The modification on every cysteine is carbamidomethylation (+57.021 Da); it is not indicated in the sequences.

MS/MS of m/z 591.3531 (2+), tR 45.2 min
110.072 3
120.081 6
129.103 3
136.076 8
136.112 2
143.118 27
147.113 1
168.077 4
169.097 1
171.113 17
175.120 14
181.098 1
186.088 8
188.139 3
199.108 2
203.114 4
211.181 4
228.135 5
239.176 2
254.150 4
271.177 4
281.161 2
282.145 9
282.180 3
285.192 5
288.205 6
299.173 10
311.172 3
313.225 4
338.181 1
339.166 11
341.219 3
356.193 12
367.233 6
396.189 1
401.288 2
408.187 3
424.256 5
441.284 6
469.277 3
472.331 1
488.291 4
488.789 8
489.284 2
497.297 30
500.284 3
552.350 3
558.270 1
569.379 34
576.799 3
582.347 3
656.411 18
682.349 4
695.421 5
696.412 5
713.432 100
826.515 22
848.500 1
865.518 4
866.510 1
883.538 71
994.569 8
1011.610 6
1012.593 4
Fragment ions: 175.120: y_1 | 288.205: y_2 | 401.288: y_3 | 472.331: y_4 | 569.379: y_5 | 656.411: y_6 | 713.432: y_7 | 826.515: y_8 | 883.538: y_9 | 171.113: b_2 | 299.173: b_3 | 356.193: b_4 | 469.277: b_5 | 552.350: y_5-NH3 | 695.421: y_7-H2O | 696.412: y_7-NH3 | 866.510: y_9-NH3 | 994.569: y_10-NH3 | 497.297: y_10-H2O(2+) | 281.161: b_3-H2O | 282.145: b_3-NH3 | 338.181: b_4-H2O | 339.166: b_4-NH3 | 143.118: a_2 | 271.177: a_3 | 441.284: a_5 | 582.347: precursor-H2O(2+) | 169.097: internal PA | 186.088: internal QG | 228.135: internal GLG | 282.180: internal PAL
Best hit: GLQGLGSPALIR
Posterior probability: 0.99
Alternative assignments: none found
Molecular formula: C52H92N16O15; Calculated mass: 1180.6928 Da; Species: Homo sapiens; Order not shown by the fragments: G1-L2

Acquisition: Source species: Homo sapiens. Peptide fragmentation: HCD.